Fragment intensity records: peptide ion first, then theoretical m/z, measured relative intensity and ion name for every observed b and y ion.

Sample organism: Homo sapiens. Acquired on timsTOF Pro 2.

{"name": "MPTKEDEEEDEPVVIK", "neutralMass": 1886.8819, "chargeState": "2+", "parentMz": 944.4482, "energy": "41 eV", "mz": [555.386,587.286,684.429,702.313,1089.440], "h": [0.891,0.406,0.414,1.000,0.750], "ann": ["y5","b5","y6","b6","b9"]}

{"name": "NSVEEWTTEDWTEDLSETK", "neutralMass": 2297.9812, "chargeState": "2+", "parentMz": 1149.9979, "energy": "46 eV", "mz": [248.160,301.151,377.203,430.193,464.235,559.236,577.319,692.346,745.315,821.389,846.363,922.436,947.411,1076.453,1108.516,1223.543,1352.585,1453.633,1554.681], "h": [0.557,0.405,0.244,0.431,0.416,0.447,0.309,0.615,0.687,1.000,0.408,0.504,0.393,0.237,0.336,0.462,0.374,0.244,0.431], "ann": ["y2","b3","y3","b4","y4","b5","y5","y6","b6","y7","b7","y8","b8","b9","y9","y10","y11","y12","y13"]}

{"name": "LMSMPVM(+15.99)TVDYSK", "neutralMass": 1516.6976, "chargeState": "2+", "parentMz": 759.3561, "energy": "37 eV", "mz": [332.164,397.208,463.204,512.235,560.257,611.304,659.326,712.351,859.387,907.409,958.455,1055.508,1186.548,1273.580], "h": [0.836,0.763,0.469,0.463,0.853,0.316,1.000,0.780,0.983,0.593,0.531,0.548,0.610,0.186], "ann": ["b3","y3","b4","y4","b5","y5","b6","y6","y7","b8","y8","y9","y10","y11"]}

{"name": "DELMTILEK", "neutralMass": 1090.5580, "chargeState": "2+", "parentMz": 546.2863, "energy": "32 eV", "mz": [245.077,276.155,358.161,389.239,489.201,502.324,603.371,734.412,847.496], "h": [1.000,0.269,0.487,0.513,0.396,0.309,0.755,0.977,0.685], "ann": ["b2","y2","b3","y3","b4","y4","y5","y6","y7"]}

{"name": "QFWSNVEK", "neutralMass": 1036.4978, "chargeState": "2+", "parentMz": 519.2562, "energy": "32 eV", "mz": [276.134,276.155,375.224,489.267,576.299,762.357,762.378,891.400], "h": [0.837,0.609,0.828,0.472,0.736,1.000,0.589,0.594], "ann": ["b2","y2","y3","y4","y5","b6","y6","b7"]}

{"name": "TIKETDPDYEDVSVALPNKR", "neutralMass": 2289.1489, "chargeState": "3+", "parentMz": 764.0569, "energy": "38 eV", "mz": [343.234,442.769,472.277,514.310,573.324,596.772,627.394,688.351,698.431,747.336,797.499,801.910,832.388,859.423,884.531,900.431,974.468,1038.516,1063.494,1098.627,1192.537], "h": [0.339,0.439,0.640,1.000,0.451,0.357,0.536,0.567,0.711,0.426,0.263,0.219,0.702,0.630,0.301,0.263,0.505,0.514,0.191,0.031,0.229], "ann": ["b3","y8 2+","b4","y4","b5","b10 2+","y5","b6","y6","b13 2+","y7","y14 2+","b15 2+","y15 2+","y8","b8","y17 2+","y18 2+","b9","y10","b10"]}

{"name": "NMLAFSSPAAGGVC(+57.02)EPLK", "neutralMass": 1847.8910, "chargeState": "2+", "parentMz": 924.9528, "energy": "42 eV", "mz": [357.250,359.175,430.212,577.280,664.312,751.344,802.413,1098.561,1272.625,1419.694], "h": [0.765,0.957,0.922,0.765,1.000,0.730,0.948,0.705,0.591,0.574], "ann": ["y3","b3","b4","b5","b6","b7","y7","y11","y13","y14"]}

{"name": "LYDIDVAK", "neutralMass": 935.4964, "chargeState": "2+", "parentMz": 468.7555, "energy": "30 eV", "mz": [218.150,277.155,317.218,392.182,432.245,545.329,620.293,660.356,823.420], "h": [0.323,0.233,0.163,0.120,0.586,0.577,0.198,1.000,0.621], "ann": ["y2","b2","y3","b3","y4","y5","b5","y6","y7"]}

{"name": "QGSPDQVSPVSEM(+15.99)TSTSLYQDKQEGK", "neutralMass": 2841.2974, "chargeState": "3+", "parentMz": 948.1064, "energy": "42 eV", "mz": [273.119,485.199,554.785,613.258,712.326,742.865,1022.481,1065.997,1115.531], "h": [0.354,0.665,0.874,0.636,0.408,0.543,0.670,1.000,0.602], "ann": ["b3","b5","y9 2+","b6","b7","y13 2+","y18 2+","y19 2+","y20 2+"]}

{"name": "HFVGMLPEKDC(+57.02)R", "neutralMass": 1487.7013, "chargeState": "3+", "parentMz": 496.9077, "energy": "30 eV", "mz": [285.135,335.150,384.203,391.705,402.687,441.224,450.177,459.229,524.749,553.260,572.265,578.271,602.794,676.328,685.349,707.314,782.402,804.367,911.444,917.451,1048.491,1105.513], "h": [0.139,0.211,0.276,0.184,0.485,0.245,0.170,0.300,0.232,0.289,1.000,0.255,0.396,0.161,0.141,0.391,0.156,0.668,0.151,0.203,0.088,0.125], "ann": ["b2","y2","b3","b7 2+","y6 2+","b4","y3","y7 2+","y8 2+","y9 2+","b5","y4","y10 2+","y11 2+","b6","y5","b7","y6","b8","y7","y8","y9"]}

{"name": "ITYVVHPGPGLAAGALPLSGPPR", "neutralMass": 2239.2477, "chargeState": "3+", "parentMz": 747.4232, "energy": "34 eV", "mz": [362.211,369.224,477.271,513.278,553.819,567.819,603.338,626.362,638.856,667.367,702.885,713.398,723.415,759.427,764.436,832.965,836.499,907.536,964.525,964.557,1021.547,1035.595,1064.089,1134.631,1205.668,1276.705,1404.763], "h": [0.496,1.000,0.613,0.500,0.651,0.315,0.584,0.437,0.626,0.798,0.689,0.584,0.811,0.571,0.441,0.315,0.403,0.428,0.244,0.458,0.428,0.340,0.307,0.496,0.378,0.370,0.244], "ann": ["y7 2+","y3","b4","y5","y12 2+","b11 2+","b12 2+","y6","b13 2+","b14 2+","b15 2+","b6","y7","b16 2+","y17 2+","y18 2+","y8","y9","b9","y10","b10","y11","y22 2+","b11","b12","b13","b15"]}

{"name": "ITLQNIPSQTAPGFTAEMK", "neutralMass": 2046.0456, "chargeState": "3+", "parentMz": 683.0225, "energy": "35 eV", "mz": [328.223,407.196,440.715,456.282,476.234,478.233,570.325,579.281,634.303,682.829,683.409,726.349,739.371,783.371,880.423,967.488,995.552,1052.508,1167.637,1267.599,1364.651], "h": [0.388,0.199,0.757,0.301,0.537,0.554,0.841,0.324,0.521,0.402,0.554,0.419,0.493,0.521,1.000,0.507,0.341,0.270,0.382,0.189,0.281], "ann": ["b3","y3","y8 2+","b4","y9 2+","y4","b5","y5","y12 2+","y13 2+","b6","y6","y14 2+","y7","y8","y18 2+","b9","y10","b11","y12","y13"]}

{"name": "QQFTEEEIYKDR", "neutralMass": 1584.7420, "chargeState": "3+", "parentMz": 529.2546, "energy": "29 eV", "mz": [347.698,418.241,541.262,581.304,591.786,665.320,694.388,729.349,823.431,892.368,952.473,1081.516], "h": [0.717,0.357,0.294,0.580,1.000,0.777,0.405,0.502,0.439,0.368,0.461,0.052], "ann": ["y5 2+","y3","y8 2+","y4","y9 2+","y10 2+","y5","y11 2+","y6","b7","y7","y8"]}

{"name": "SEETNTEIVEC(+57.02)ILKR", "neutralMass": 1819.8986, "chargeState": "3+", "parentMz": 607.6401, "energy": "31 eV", "mz": [217.082,346.124,515.807,580.329,630.853,662.263,687.874,689.413,738.398,791.305,802.919,818.455,867.441,917.524,1030.608,1159.650,1260.698,1374.741], "h": [0.521,0.182,0.700,0.499,0.404,0.329,0.478,0.280,0.346,0.392,1.000,0.429,0.109,0.377,0.239,0.239,0.242,0.259], "ann": ["b2","b3","y8 2+","y9 2+","y10 2+","b6","y11 2+","y5","y12 2+","b7","y13 2+","y6","y14 2+","y7","y8","y9","y10","y11"]}